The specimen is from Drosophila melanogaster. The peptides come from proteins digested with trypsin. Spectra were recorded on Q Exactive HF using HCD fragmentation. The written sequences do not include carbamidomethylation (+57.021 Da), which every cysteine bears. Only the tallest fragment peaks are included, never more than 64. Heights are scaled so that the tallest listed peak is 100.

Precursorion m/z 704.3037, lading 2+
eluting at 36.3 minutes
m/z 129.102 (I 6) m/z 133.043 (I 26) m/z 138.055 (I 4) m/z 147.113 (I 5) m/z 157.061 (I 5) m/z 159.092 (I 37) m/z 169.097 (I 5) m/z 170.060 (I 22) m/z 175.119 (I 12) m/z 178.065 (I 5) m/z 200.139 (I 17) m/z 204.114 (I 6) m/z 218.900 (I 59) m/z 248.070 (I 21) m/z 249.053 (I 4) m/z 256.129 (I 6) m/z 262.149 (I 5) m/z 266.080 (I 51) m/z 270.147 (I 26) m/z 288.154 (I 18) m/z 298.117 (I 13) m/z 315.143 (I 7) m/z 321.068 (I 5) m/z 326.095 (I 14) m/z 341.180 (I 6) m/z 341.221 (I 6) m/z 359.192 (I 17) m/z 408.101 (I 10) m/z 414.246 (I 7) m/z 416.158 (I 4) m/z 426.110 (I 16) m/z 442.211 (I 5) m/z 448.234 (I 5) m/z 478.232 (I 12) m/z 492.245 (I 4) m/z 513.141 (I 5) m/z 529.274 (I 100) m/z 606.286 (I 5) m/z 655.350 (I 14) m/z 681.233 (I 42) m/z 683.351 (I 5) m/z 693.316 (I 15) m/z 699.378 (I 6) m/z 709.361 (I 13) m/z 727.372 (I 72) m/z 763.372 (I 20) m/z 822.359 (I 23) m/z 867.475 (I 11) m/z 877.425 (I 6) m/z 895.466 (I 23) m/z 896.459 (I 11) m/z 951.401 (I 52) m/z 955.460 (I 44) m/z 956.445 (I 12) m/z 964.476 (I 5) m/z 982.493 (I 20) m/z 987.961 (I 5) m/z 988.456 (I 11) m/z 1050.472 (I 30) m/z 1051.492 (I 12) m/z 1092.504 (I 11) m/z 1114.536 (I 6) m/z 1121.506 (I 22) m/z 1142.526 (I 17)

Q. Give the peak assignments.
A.
y2: 266.08
y3: 426.11
y4: 513.14
y6: 681.23
b4: 414.25
b5: 529.27
b7: 727.37
b9: 895.47
b9++: 448.23
b10: 982.49
b11: 1142.53
y2-H2O: 248.07
y3-H2O: 408.10
b7-H2O: 709.36
b10-H2O: 964.48
a7: 699.38
a11: 1114.54
int(PAS): 256.13
int(TPA): 270.15
int(PASC): 416.16
imm(C(cam)): 133.04

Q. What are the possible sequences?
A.
#1 RSGLDPTPASCCS: near certain, 99%
Likely also present: SSLAVEESNTESR (2+), giving y1 175.12, y2 262.15, b3 288.15, b4 359.19, y5 606.29, y6 693.32, y7 822.36, y8 951.40, y9 1050.47, y10 1121.51